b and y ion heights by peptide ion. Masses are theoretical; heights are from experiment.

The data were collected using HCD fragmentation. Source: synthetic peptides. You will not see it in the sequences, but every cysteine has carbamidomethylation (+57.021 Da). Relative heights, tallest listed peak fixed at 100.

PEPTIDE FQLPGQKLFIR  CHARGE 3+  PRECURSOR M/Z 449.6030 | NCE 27
175.119	4	y1
218.139	1	y3++
274.681	1	y4++
276.134	33	b2
288.203	2	y2
338.729	1	y5++
389.218	4	b3
402.758	1	y6++
431.269	7	y7++
435.271	10	y3
456.769	1	b8++
479.795	100	y8++
486.271	1	b4
536.337	67	y9++
543.293	1	b5
548.355	13	y4
600.367	7	y10++
676.450	5	y5
804.509	1	y6
861.531	5	y7
958.583	6	y8

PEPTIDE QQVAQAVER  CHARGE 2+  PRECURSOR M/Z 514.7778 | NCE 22
175.119	16	y1
257.124	35	b2
304.162	36	y2
337.185	12	y6++
356.193	18	b3
386.719	30	y7++
403.230	32	y3
427.230	11	b4
474.267	100	y4
602.326	75	y5
673.363	98	y6
772.431	62	y7

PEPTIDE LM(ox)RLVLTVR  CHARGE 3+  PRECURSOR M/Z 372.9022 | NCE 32
175.119	58	y1
188.121	1	y3++
209.118	17	b3++
244.663	2	y4++
261.127	1	b2
265.660	9	b4++
274.187	21	y2
315.194	1	b5++
375.235	90	y3
417.228	36	b3
428.790	16	y7++
488.319	100	y4
502.308	38	y8++
530.312	26	b4
587.388	15	y5
629.380	20	b5
700.472	9	y6
742.464	1	b6

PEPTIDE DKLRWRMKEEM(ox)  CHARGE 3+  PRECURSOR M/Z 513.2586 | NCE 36
166.053	100	y1
244.129	7	b2
257.161	1	b4++
295.096	4	y2
357.213	3	b3
428.251	15	b6++
493.771	6	b7++
557.819	34	b8++
622.340	49	b9++
647.823	13	y9++
686.861	93	b10++

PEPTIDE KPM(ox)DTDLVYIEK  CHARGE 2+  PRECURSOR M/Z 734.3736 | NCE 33
147.113	58	y1
226.155	17	b2
276.155	77	y2
373.190	3	b3
389.239	45	y3
409.192	4	b7++
458.726	7	b8++
488.217	7	b4
540.258	6	b9++
552.303	55	y4
589.265	2	b5
596.800	1	b10++
621.800	2	y10++
651.371	11	y5
661.321	6	b11++
670.326	71	y11++
704.292	18	b6
764.455	16	y6
817.376	45	b7
879.482	9	y7
916.444	100	b8
980.530	12	y8
1079.508	67	b9
1095.557	19	y9
1192.592	16	b10
1242.592	9	y10
1321.634	10	b11
1339.645	12	y11

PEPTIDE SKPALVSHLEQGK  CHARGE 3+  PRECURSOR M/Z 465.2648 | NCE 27
147.113	2	y1
157.097	1	b3++
204.134	2	y2
216.134	20	b2
249.158	1	b5++
313.187	1	b3
332.193	1	y3
356.193	1	y6++
399.709	2	y7++
410.737	1	b8++
449.243	2	y8++
461.235	3	y4
497.308	1	b5
505.785	5	y9++
541.304	5	y10++
574.320	2	y5
589.830	100	y11++
711.378	2	y6
798.410	4	y7
897.479	2	y8
1010.563	1	y9
1081.600	1	y10

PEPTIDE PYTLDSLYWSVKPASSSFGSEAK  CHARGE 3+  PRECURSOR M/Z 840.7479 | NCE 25
147.113	4	y1
159.090	7	Imm-W
218.150	12	y2
261.123	54	b2
362.171	32	b3
363.177	6	y7++
475.255	7	b4
491.246	2	y5
534.254	14	y11++
590.282	20	b5
598.301	15	y12++
638.314	3	y6
647.836	2	y13++
677.314	3	b6
691.352	8	y14++
725.346	5	y7
727.372	3	b12++
784.391	14	y15++
790.398	8	b7
865.923	19	y16++
899.411	5	y9
922.465	12	y17++
953.461	11	b8
965.981	29	y18++
970.448	4	y10
1023.494	38	y19++
1067.500	71	y11
1080.036	31	y20++
1130.560	100	y21++
1139.541	5	b9
1195.595	10	y12
1212.092	27	y22++
1226.573	5	b10
1294.664	4	y13
1381.696	5	y14

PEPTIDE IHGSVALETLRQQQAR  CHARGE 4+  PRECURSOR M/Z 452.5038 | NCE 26
175.119	2	y1
246.156	1	y2
251.150	4	b2
283.158	1	b6++
308.172	1	b3
334.193	1	y8+++
339.700	1	b7++
374.215	2	y3
393.720	4	y6++
395.204	2	b4
404.222	1	b8++
414.902	1	y10+++
450.262	10	y7++
494.272	10	b5
500.786	44	y8++
502.273	2	y4
565.307	100	y9++
565.308	100	y15+++
565.309	100	b6
621.849	22	y10++
630.332	2	y5
657.368	3	y11++
678.393	7	b7
717.397	1	b13++
807.436	1	b8

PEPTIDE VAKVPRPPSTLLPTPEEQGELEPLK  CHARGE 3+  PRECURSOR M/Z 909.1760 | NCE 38
147.113	42	y1
171.113	39	b2
260.197	25	y2
299.208	24	b3
357.250	100	y3
398.276	61	b4
486.292	10	y4
573.853	5	b11++
599.376	9	y5
634.822	14	y11++
651.430	11	b6
785.440	18	y7
897.480	10	y16++
1033.615	27	b10
1042.542	18	y9
1146.699	24	b11
1171.584	10	y10
1259.783	18	b12
1268.637	21	y11
1369.685	5	y12
1466.737	15	y13

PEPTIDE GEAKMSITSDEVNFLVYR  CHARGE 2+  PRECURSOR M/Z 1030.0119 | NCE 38
175.119	60	y1
187.071	72	b2
258.108	27	b3
338.182	35	y2
386.203	12	b4
437.251	18	y3
517.244	54	b5
550.335	23	y4
604.276	22	b6
697.403	21	y5
717.360	3	b7
811.446	26	y6
818.408	4	b8
910.515	39	y7
1039.557	81	y8
1154.584	22	y9
1241.616	51	y10
1342.664	100	y11
1455.748	24	y12
1542.780	56	y13
1673.820	21	y14

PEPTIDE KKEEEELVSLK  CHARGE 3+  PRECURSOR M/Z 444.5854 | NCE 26
129.102	24	b2++
147.113	32	y1
223.652	7	y4++
257.197	2	b2
258.145	3	b4++
260.197	13	y2
280.194	10	y5++
322.666	6	b5++
344.716	1	y6++
347.229	66	y3
386.240	2	b3
387.187	17	b6++
409.237	1	y7++
443.729	16	b7++
446.297	100	y4
493.264	5	b8++
515.282	4	b4
536.780	5	b9++
559.381	56	y5
593.322	6	b10++
602.327	12	y10++
644.325	7	b5
688.424	22	y6
773.368	18	b6
817.467	3	y7
886.452	9	b7
985.520	1	b8
1072.552	3	b9

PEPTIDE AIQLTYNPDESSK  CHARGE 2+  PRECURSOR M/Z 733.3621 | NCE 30
147.113	13	y1
185.128	38	b2
234.145	8	y2
313.187	100	b3
321.177	14	y3
426.271	12	b4
450.219	15	y4
527.319	14	b5
565.246	9	y5
641.302	5	y11++
662.299	88	y6
776.342	46	y7
939.405	59	y8
1040.453	86	y9
1153.537	51	y10
1281.596	10	y11

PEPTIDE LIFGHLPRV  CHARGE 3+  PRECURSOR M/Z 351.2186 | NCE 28
118.086	1	y1
186.124	1	y3++
227.175	7	b2
274.187	3	y2
311.195	82	y5++
339.706	64	y6++
371.240	100	y3
413.240	77	y7++
469.782	15	y8++
484.324	84	y4
568.324	4	b5
621.383	17	y5
678.405	58	y6
825.473	16	y7